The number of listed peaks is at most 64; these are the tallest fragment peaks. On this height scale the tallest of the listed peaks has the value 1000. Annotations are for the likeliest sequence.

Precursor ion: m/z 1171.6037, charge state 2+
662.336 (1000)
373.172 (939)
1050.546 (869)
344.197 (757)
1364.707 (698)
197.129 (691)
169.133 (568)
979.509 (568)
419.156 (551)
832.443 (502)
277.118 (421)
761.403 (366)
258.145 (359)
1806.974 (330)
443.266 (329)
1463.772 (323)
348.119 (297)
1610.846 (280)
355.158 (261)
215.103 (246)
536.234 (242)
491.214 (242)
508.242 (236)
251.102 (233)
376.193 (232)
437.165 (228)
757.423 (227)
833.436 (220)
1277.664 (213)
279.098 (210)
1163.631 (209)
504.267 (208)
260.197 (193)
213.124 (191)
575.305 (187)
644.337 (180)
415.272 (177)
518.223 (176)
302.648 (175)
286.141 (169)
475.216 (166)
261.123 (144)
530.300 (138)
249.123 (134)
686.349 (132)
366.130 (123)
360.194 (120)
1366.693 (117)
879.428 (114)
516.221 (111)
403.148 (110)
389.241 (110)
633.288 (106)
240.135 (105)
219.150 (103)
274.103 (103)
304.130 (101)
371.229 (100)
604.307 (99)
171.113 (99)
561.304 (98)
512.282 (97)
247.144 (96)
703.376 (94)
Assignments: 169.133 -> PV-CO internal, 171.113 -> AV internal, 197.129 -> PV internal, 215.103 -> VD internal, 219.150 -> VF-CO internal, 240.135 -> b(3)-H2O, 247.144 -> VF internal, 251.102 -> DY-CO internal, 258.145 -> b(3), 260.197 -> y(2), 261.123 -> YP internal, 274.103 -> SAD internal, 279.098 -> DY internal, 286.141 -> AVD internal, 344.197 -> PVF internal, 355.158 -> b(4)-H2O, 360.194 -> YPV internal, 371.229 -> y(3)-H2O, 373.172 -> b(4), 389.241 -> y(3), 403.148 -> SADE internal, 443.266 -> PVFV internal, 475.216 -> VDYP internal, 504.267 -> y(4), 508.242 -> a(5), 518.223 -> b(5)-H2O, 530.300 -> PVFVS internal, 536.234 -> b(5), 575.305 -> y(5), 633.288 -> b(6), 644.337 -> PVFVSN internal, 662.336 -> y(6), 761.403 -> y(7), 832.443 -> y(8), 879.428 -> b(8), 979.509 -> y(9), 1050.546 -> y(10), 1163.631 -> y(11), 1277.664 -> y(12), 1364.707 -> y(13), 1463.772 -> y(14), 1610.846 -> y(15), 1806.974 -> y(17)
Potential peptides:
* SAVDYPVFVSNIAFAVSADELK: 0.99
Formula: C108H164N24O34 | Precursor mass error: +3.7 ppm | Matched intensity: 76% | Bonds covered: 18 of 21 | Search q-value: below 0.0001 | Taxon: Echinococcus multilocularis

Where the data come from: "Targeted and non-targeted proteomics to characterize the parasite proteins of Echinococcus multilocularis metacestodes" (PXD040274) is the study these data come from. The material is from Echinococcus multilocularis. The sample: material: metacestode vesicle tissue; method: nanoLC C18, Q Exactive, data-dependent label-free. Cleavage enzyme: trypsin. Fragmented using HCD.